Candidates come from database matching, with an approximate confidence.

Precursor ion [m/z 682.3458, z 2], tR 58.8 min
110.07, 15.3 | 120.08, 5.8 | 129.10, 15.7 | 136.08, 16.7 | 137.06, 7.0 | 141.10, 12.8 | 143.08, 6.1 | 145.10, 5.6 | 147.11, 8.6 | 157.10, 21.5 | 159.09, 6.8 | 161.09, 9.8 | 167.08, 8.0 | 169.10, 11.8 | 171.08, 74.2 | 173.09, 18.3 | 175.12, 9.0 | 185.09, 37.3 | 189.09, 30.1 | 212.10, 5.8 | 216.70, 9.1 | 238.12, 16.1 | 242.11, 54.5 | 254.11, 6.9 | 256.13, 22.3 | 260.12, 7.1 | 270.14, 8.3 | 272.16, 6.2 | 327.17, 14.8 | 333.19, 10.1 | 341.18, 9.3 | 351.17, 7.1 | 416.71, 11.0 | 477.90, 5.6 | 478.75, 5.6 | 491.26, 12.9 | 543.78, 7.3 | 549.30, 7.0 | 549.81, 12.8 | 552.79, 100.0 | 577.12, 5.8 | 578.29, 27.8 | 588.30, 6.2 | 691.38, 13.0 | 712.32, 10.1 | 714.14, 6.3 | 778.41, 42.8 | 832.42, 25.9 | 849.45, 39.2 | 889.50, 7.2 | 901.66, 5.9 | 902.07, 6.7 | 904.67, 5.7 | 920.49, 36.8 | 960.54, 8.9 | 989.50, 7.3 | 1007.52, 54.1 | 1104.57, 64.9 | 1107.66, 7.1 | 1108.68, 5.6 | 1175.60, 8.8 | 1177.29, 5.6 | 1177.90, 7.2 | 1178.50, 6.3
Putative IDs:
  TSAPSAASLSGTWK [secure, 99%]
Mods: none; Theoretical neutral mass: 1362.6779 Da; Precursor mass error: -0.7 ppm; Bond coverage: 11 of 13; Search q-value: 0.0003; Organism: Phaffia rhodozyma; Residues the ladder does not order: T1-S2, G11-T12
What each peak is: [(147.11, "y1"), (333.19, "y2"), (491.26, "y4"), (578.29, "y5"), (691.38, "y6"), (778.41, "y7"), (849.45, "y8"), (920.49, "y9"), (1007.52, "y10"), (1104.57, "y11"), (552.79, "y11++"), (1175.60, "y12"), (588.30, "y12++"), (189.09, "b2"), (260.12, "b3"), (129.10, "y1-H2O"), (832.42, "y8-NH3"), (416.71, "y8-NH3++"), (989.50, "y10-H2O"), (543.78, "y11-H2O++"), (171.08, "b2-H2O"), (242.11, "b3-H2O"), (161.09, "a2"), (141.10, "internal AP-CO"), (143.08, "internal AA"), (157.10, "internal PS-CO"), (167.08, "internal PS-H2O"), (169.10, "internal AP"), (185.09, "internal PS"), (238.12, "internal SAP-H2O"), (256.13, "internal SAP"), (272.16, "internal ASL"), (327.17, "internal APSA"), (159.09, "imm(W)")]

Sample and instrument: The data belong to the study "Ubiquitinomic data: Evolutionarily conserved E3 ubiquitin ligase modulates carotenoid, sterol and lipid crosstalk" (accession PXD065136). Biological source: Phaffia rhodozyma. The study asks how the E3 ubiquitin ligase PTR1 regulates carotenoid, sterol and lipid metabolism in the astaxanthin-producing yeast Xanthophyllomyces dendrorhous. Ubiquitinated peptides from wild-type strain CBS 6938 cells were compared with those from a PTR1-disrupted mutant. Enzyme: trypsin. Mass spectrometer: Q Exactive HF-X. Fragmentation method: HCD.